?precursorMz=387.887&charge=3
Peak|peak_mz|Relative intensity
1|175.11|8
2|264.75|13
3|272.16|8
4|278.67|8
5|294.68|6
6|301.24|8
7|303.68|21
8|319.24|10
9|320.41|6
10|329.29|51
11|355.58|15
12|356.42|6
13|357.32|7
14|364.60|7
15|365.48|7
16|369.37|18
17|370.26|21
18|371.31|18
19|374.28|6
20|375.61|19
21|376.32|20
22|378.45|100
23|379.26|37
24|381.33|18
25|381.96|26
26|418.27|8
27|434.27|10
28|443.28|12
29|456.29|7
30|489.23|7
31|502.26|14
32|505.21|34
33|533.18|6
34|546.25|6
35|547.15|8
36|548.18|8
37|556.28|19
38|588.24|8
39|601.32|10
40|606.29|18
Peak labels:
434.27: y(4)+
505.21: y(5)+
606.29: y(6)+
303.68: y(6)++
443.28: b(4)+
556.28: b(5)+
278.67: b(5)++
301.24: a(3)+
329.29: b(3)+ or b(6)++
381.96: p-H2O+++
What it could be:
- KVTNITATEGK: firm
Intensity explained: 32%
Cleavages seen: 4 of 10
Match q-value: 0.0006
Observed mass: 1160.639 Da
Stretches of unproven order: K1-N4, T8-K11

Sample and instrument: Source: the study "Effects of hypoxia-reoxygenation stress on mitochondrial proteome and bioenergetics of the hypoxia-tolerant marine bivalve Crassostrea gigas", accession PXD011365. Sample species: Magallana gigas. Sample conditions: material: gill mitochondria; extract: phosphoprotein-enriched mitochondrial proteins. Proteins were cut into peptides with trypsin. The fragment scans are low resolution (about ±0.5 m/z).